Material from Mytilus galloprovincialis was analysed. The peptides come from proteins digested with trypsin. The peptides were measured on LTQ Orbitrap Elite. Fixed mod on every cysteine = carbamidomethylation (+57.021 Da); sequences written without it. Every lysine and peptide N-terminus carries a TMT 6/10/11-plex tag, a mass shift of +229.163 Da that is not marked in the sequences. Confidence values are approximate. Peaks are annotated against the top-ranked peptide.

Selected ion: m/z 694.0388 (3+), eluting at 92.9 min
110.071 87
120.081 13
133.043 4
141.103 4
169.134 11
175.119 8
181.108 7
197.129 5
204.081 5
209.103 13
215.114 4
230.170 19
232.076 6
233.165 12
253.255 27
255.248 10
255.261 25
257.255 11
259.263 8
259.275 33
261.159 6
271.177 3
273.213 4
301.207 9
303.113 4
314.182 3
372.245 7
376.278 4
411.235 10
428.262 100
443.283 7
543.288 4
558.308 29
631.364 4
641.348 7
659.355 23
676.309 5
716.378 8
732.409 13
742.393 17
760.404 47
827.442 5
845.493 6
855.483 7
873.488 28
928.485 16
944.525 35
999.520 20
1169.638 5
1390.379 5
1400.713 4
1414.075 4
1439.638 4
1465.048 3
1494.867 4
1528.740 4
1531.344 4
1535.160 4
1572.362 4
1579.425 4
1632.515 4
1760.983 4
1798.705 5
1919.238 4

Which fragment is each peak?
175.119 (y1+ +R), 428.262 (y4+ +PVG), 543.288 (y5+ +D), 827.442 (y8+ +ANV), 928.485 (y9+ +T), 999.520 (y10+ +A), 301.207 (b1+ +A), 372.245 (b2+ +A), 443.283 (b3+ +A), 558.308 (b4+ +D), 659.355 (b5+ +T), 760.404 (b6+ +T), 873.488 (b7+ +L), 944.525 (b8+ +A), 215.114 (y2-NH3+), 314.182 (y3-NH3+), 411.235 (y4-NH3+), 641.348 (b5-H2O+), 742.393 (b6-H2O+), 855.483 (b7-H2O+), 273.213 (a1+), 631.364 (a5+), 732.409 (a6+), 845.493 (a7+), 169.134 (PV-CO internal), 181.108 (AH-CO internal), 197.129 (PV internal), 209.103 (AH internal), 110.071 (H immonium), 230.170 (whole tag)

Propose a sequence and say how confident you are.
AAADTTLAHATANVDPVGR
Confidence: 0.99
Other possibilities: none close